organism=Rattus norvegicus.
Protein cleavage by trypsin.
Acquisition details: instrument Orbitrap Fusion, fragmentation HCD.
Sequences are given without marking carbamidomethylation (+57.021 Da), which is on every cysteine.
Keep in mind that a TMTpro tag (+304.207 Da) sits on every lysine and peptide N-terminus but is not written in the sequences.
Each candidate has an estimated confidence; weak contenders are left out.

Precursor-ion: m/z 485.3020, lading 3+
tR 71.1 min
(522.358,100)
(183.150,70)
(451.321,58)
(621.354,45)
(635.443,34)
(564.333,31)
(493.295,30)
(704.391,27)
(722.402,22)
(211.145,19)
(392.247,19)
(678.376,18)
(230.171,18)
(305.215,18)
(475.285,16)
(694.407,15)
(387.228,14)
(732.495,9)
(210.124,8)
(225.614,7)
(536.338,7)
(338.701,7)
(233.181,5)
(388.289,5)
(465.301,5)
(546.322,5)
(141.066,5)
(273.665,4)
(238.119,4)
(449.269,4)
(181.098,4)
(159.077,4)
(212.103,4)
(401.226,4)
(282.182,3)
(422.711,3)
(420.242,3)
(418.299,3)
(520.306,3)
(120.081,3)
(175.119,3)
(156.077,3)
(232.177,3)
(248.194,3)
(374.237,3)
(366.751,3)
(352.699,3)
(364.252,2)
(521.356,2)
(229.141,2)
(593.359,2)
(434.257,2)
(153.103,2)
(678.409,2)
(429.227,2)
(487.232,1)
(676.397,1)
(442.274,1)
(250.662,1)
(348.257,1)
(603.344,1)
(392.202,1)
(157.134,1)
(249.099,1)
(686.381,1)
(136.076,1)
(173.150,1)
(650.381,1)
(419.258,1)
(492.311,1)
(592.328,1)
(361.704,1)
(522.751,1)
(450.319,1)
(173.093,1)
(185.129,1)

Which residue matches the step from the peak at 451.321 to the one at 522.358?
The gap amounts to 71.037; the matching residue is alanine (A) at residue mass 71.037.

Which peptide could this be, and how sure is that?
STAGTPLAK - 99%

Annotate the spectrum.
y1 (451.32), y2 (522.36), y3 (635.44), y4 (732.50), y4++ (366.75), b1 (392.25), b2 (493.30), b3 (564.33), b4 (621.35), b5 (722.40), b2-H2O (475.29), b3-H2O (546.32), b4-H2O (603.34), b5-H2O (704.39), a1 (364.25), a2 (465.30), a3 (536.34), a4 (593.36), a5 (694.41), int. GT-H2O (141.07), int. LA-CO (157.13), int. GT (159.08), int. TA (173.09), int. PL-CO (183.15), int. LA (185.13), int. PL (211.15), int. PLA (282.18), tag ion (305.22)